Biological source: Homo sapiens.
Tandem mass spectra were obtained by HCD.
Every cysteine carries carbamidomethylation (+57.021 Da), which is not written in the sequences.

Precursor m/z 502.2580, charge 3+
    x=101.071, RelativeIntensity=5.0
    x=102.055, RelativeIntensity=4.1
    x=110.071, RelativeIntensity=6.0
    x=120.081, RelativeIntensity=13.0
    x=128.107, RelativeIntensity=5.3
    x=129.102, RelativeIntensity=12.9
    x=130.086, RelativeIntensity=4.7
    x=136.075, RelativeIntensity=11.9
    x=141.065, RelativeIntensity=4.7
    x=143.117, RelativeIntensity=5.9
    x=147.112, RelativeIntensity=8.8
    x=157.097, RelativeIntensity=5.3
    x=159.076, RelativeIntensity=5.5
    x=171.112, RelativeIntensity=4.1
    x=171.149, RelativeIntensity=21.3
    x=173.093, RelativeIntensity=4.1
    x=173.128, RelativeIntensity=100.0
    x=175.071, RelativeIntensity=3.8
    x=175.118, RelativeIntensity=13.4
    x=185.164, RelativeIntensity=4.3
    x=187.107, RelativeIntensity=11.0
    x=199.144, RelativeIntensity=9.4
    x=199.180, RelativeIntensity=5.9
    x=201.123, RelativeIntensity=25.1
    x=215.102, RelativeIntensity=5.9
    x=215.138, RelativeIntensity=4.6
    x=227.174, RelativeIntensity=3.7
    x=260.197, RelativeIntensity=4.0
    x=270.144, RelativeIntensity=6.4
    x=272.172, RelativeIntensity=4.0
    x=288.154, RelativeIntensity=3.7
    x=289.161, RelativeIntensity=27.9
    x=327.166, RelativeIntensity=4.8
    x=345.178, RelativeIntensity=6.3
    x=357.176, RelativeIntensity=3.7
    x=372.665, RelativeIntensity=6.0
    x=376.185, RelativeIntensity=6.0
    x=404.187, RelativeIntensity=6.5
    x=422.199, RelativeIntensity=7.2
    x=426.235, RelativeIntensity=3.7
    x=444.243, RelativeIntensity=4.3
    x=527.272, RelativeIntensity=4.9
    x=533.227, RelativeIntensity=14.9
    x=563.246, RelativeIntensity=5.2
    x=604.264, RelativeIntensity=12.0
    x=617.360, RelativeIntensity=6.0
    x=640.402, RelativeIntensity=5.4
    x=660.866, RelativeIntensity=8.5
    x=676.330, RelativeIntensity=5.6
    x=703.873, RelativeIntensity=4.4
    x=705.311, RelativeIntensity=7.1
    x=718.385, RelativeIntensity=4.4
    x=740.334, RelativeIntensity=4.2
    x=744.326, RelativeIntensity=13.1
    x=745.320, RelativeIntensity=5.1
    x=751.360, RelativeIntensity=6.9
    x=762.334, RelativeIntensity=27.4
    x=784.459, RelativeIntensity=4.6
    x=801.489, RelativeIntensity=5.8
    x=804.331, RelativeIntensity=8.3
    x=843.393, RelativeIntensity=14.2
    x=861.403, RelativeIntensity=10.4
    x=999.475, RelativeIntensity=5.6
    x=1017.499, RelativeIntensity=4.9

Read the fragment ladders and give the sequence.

Precursor record: m/z 502.2580 | charge 3+ | neutral mass 1503.752 Da.

y series, read from the C-terminus, starting from water plus a proton (19.018):
y1 175.118: +156.100 = R
y2 289.161: +114.043 = N
y3 404.187: +115.026 = D
y4 533.227: +129.040 = E
y5 604.264: +71.037 = A
y6 705.311: +101.047 = T
y7 762.334: +57.023 = G
y8 861.403: +99.069 = V
y(n) 1017.499: +156.096 = a gap that fits R, or G + V (order open)
Step from the final y ion to the whole peptide (MH+): 487.26 = a gap, left open

Stepping through the b ions from the N-terminus, beginning from a proton (1.007):
b2 201.123: +200.116 = a gap that fits L/I + S, or T + V (order open)
b3 288.154: +87.031 = S

b 288.154 plus y 1017.499 differs from the neutral mass plus two protons by 200.11 = a gap that fits L/I + S, or T + V (order open)

So far the sequence reads <200.116>S<200.11><156.096>VGTAEDNR, with masses in place of the unread parts.

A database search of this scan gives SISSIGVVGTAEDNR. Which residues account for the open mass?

The gap of 200.116 is SI, calculated 200.116.
The gap of 200.11 is SI, calculated 200.116.
The gap of 156.096 is GV, calculated 156.090.
Total: 1503.753 Da calculated, 1503.752 Da from the precursor.

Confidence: 99%
Fragment assignments: y1 = 175.118; y2 = 289.161; y3 = 404.187; y4 = 533.227; y5 = 604.264; y6 = 705.311; y7 = 762.334; y8 = 861.403; y10 = 1017.499; b2 = 201.123; b3 = 288.154; y7-H2O = 744.326; y7-H2O²⁺ = 372.665; y8-H2O = 843.393; y8-H2O²⁺ = 422.199; y10-H2O = 999.475; b3-H2O = 270.144; b4-H2O = 357.176; a2 = 173.128; GV-CO internal = 129.102; GT-H2O internal = 141.065; IG-CO internal = 143.117; GV internal = 157.097; GT internal = 159.076; IG internal = 171.112; VV-CO internal = 171.149; SS internal = 175.071; VV internal = 199.144; SSIG internal = 345.178; imm E = 102.055